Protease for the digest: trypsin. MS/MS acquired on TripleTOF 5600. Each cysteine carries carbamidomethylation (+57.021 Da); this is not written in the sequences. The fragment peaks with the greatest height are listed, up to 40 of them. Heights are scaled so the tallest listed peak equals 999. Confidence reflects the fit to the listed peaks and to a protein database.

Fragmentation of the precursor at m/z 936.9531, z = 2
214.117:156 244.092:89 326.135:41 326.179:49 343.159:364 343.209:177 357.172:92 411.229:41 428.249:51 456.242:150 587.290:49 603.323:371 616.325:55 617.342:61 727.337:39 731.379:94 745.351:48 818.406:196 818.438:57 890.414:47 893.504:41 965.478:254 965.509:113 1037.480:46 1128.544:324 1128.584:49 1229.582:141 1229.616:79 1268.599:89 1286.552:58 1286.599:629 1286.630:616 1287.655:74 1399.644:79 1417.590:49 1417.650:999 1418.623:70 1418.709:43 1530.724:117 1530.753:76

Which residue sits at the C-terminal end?
R, that is, arginine.

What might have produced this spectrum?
{"VNEIMGTYFSQPYPAR": 0.99}

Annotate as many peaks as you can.
ion	m/z
y12	1417.65
y11	1286.63
y5	603.32
b3	343.16
y9	1128.54
y8	965.48
y7	818.41
y3	343.21
b2	214.12
b4	456.24
y10	1229.58
y6	731.38
int NEI	357.17
int NE	244.09
y11-18	1268.60
y12-18	1399.64
y13	1530.75
a4	428.25
y3-17	326.18
b5	587.29
b7	745.35
b8-18	890.41
b9-18	1037.48
b3-17	326.14
b7-18	727.34

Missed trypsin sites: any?
None were missed.

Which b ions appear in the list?
b2, b3, b4, b5 and b7.

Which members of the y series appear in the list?
y3, y5, y6, y7, y8, y9, y10, y11, y12 and y13.